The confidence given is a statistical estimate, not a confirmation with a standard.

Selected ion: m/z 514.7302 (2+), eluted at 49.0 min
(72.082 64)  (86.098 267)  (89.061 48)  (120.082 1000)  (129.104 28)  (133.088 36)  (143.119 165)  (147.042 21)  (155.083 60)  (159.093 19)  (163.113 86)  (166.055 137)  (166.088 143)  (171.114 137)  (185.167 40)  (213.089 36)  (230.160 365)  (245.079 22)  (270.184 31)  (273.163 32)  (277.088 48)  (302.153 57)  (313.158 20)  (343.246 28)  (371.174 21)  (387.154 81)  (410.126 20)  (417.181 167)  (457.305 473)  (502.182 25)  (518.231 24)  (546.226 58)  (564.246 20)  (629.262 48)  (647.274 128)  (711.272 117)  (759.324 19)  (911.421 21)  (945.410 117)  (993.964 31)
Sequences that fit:
1. GLFPGFDEM(+15.99), tentative, 50%
Neutral mass: 1027.446 Da
Fragment ions:
(72.082 64)[?]  (86.098 267)[immonium L/I]  (89.061 48)[?]  (120.082 1000)[immonium F]  (129.104 28)[?]  (133.088 36)[?]  (143.119 165)[a2]  (147.042 21)[?]  (155.083 60)[int(PG)]  (159.093 19)[?]  (163.113 86)[?]  (166.055 137)[y1]  (166.088 143)[?]  (171.114 137)[b2]  (185.167 40)[?]  (213.089 36)[?]  (230.160 365)[?]  (245.079 22)[int(DE)]  (270.184 31)[?]  (273.163 32)[?]  (277.088 48)[y2-H2O]  (302.153 57)[?]  (313.158 20)[?]  (343.246 28)[?]  (371.174 21)[?]  (387.154 81)[?]  (410.126 20)[y3]  (417.181 167)[?]  (457.305 473)[?]  (502.182 25)[?]  (518.231 24)[?]  (546.226 58)[?]  (564.246 20)[?]  (629.262 48)[?]  (647.274 128)[?]  (711.272 117)[y6]  (759.324 19)[?]  (911.421 21)[?]  (945.410 117)[?]  (993.964 31)[?]

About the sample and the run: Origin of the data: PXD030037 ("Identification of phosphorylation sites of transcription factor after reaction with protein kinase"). The sample was prepared from Malus domestica. Conditions of this sample: extract: in-gel chymotrypsin digest. The protein sample was treated with chymotrypsin for digestion. Instrument for these spectra: Q Exactive.